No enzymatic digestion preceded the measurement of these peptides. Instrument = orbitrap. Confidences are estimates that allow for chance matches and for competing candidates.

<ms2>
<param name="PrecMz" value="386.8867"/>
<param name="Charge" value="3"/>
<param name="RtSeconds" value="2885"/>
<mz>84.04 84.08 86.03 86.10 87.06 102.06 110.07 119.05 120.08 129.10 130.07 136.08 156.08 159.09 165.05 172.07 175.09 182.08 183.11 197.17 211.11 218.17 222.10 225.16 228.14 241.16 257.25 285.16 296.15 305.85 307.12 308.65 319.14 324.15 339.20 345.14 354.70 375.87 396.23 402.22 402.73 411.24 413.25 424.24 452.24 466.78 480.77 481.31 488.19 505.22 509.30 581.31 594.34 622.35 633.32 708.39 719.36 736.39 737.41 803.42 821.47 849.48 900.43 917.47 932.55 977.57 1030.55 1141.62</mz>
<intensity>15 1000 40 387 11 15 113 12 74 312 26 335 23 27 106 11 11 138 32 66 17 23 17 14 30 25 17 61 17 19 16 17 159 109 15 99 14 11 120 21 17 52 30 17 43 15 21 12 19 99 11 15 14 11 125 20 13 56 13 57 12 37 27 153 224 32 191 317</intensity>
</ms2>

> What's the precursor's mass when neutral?
Subtract 1.00728 from the m/z and multiply the result by 3: 1157.638 Da.

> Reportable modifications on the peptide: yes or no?
No, there is none to report.

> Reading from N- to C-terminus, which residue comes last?
Y, tyrosine.

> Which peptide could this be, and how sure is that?
#1 KLNGIKWHY 0.99

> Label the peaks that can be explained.
84.08 imm K-NH3, 86.10 imm L/I, 87.06 imm N, 110.07 imm H, 136.08 imm Y, 159.09 imm W, 172.07 internal NG, 182.08 y1, 225.16 b2-NH3, 228.14 internal LN, 285.16 internal LNG, 296.15 internal WH-CO, 308.65 y4-NH3++, 319.14 y2, 324.15 internal WH, 339.20 b3-NH3, 396.23 b4-NH3, 402.22 y6++, 413.25 b4, 452.24 internal KWH, 480.77 b8-NH3++, 505.22 y3, 509.30 b5-NH3, 633.32 y4, 803.42 y6, 900.43 y7-NH3, 917.47 y7, 977.57 b8, 1030.55 y8